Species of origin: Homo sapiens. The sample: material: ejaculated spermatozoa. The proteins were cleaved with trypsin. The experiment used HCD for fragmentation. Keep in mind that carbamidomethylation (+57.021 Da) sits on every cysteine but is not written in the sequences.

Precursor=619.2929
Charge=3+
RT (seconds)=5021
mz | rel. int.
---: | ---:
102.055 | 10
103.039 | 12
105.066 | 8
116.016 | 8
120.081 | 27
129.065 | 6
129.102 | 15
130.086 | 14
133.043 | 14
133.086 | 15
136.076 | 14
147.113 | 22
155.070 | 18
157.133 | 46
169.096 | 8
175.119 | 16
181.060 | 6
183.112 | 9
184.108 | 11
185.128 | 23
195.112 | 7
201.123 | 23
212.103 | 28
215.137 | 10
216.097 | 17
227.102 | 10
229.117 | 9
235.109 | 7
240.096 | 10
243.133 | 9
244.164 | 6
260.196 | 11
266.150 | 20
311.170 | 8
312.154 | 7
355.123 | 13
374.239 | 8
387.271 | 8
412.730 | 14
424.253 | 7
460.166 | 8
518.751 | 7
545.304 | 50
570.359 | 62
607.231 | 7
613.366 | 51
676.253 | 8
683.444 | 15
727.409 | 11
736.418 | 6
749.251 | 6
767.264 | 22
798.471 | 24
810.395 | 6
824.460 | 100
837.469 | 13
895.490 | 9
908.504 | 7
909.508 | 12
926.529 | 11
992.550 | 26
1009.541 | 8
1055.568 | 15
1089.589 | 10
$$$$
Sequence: SQEDFCPPAPNPELVR
Reliability: confident, 99%
Modifications: only the fixed ones | Chemical formula: C80H122N22O27S | Calculated monoisotopic mass: 1854.8570 Da | Mass error: -0.1 ppm | Intensity explained: 40% | Source protein: Spermatogenesis-associated protein 31D1 (SPATA31D1, Q6ZQQ2) | Position in protein: 646-661 | Neutral mass: 1854.857 Da | Residues whose order the peaks leave open: S1-Q2, E3-D4, P12-E13, L14-V15
Fragment annotation:
imm(E): 102.055
imm(F): 120.081
imm(C(cam)): 133.043
y(1): 175.119
b(2): 216.097
PPA internal: 266.150
y(3): 387.271
y(7) 2+: 412.730
b(4): 460.166
y(10) 2+: 545.304
b(5): 607.231
y(5): 613.366
y(6): 727.409
b(6)-H2O: 749.251
b(6): 767.264
y(7): 824.460
y(8): 895.490
y(9): 992.550